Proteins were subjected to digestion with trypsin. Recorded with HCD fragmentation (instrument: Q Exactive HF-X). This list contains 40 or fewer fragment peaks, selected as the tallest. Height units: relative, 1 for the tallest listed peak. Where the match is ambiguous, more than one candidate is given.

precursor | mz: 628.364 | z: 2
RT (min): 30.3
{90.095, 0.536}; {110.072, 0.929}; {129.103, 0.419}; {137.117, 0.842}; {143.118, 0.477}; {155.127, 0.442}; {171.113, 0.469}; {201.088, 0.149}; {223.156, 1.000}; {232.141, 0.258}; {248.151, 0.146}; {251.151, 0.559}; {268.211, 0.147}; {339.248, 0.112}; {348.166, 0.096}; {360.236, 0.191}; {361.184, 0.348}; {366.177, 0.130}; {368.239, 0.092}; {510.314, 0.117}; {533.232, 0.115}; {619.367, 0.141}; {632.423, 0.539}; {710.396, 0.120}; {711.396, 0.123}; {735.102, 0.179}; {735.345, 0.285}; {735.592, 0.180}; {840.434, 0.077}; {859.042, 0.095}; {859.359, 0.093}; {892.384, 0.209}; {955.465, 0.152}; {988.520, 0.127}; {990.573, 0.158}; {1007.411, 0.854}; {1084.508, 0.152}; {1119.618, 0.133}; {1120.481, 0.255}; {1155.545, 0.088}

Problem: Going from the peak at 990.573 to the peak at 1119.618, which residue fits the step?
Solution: It works out to 129.045, which fits glutamate (E) (residue mass 129.043).

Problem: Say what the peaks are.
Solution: y1-H2O+ 137.117; y6+ 632.423; y1+ 155.127; b6++ 361.184; y9+ 990.573; y2+ 268.211; b2-H2O+ 248.151; precursor-H2O++ 619.367; y10+ 1119.618; b9+ 988.520; y3+ 339.248

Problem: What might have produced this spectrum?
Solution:
1. K[Label:13C(6)15N(2)]EETQPPVALK[Label:13C(6)15N(2)]: almost certain, 99%

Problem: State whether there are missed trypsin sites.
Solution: None.

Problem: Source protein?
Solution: SERPINE1 mRNA-binding protein 1 (Serbp1, Q9CY58), residues 92 to 102.

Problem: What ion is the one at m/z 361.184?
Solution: At m/z 361.184: b6++, corresponding to the first 6 residues (KEETQP), charge 2+.